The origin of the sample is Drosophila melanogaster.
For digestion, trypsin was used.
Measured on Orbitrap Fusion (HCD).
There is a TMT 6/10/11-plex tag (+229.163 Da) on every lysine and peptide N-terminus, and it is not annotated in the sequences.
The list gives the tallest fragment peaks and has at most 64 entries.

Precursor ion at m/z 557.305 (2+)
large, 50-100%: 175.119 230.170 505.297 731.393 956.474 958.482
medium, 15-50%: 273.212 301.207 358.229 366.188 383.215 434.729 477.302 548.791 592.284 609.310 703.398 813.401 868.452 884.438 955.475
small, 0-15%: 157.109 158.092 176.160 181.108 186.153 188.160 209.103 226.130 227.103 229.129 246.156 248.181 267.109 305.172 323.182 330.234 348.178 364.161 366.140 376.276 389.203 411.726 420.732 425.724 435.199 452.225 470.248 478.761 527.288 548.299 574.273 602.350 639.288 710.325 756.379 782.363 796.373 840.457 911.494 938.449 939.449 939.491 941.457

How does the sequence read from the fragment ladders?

Taking the precursor at m/z 557.305 with its charge of 2+, we get a neutral mass of 1112.595 Da.

The y series goes from the C-terminus, and its starting value is water plus a proton (19.018):
y1 175.119: +156.101 = R
y2 246.156: +71.037 = A
y3 383.215: +137.059 = H
y5 609.310: +226.095 = a gap that fits E + P (order open)
y6 756.379: +147.069 = F
y7 813.401: +57.022 = G
MH+ exceeds the last y ion by 300.20, corresponding to A with the terminal +229.16

The b series is read from the N-terminus and starts from a proton (1.007):
b1 301.207: +300.200 = A with the terminal +229.16
b2 358.229: +57.022 = G
b3 505.297: +147.068 = F
b4 602.350: +97.053 = P
b5 731.393: +129.043 = E
b6 868.452: +137.059 = H
b7 939.491: +71.039 = A
Step from the last b ion to MH+ less water: 156.10 = R

Result: AGFPEHAR, 1112.593 Da (calculated).

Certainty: almost certain
Labelled peaks: 175.119 y1, 246.156 y2, 383.215 y3, 609.310 y5, 756.379 y6, 813.401 y7, 301.207 b1, 358.229 b2, 505.297 b3, 602.350 b4, 731.393 b5, 868.452 b6, 434.729 b6 2+, 939.491 b7, 470.248 b7 2+, 157.109 y1-H2O, 158.092 y1-NH3, 229.129 y2-NH3, 366.188 y3-NH3, 592.284 y5-NH3, 796.373 y7-NH3, 425.724 b6-H2O 2+, 273.212 a1, 330.234 a2, 477.302 a3, 703.398 a5, 840.457 a6, 911.494 a7, 548.299 parent-H2O 2+, 548.791 parent-NH3 2+, 181.108 HA-CO internal, 209.103 HA internal, 227.103 PE internal, 267.109 EH internal, 364.161 PEH internal, 435.199 PEHA internal, 230.170 intact tag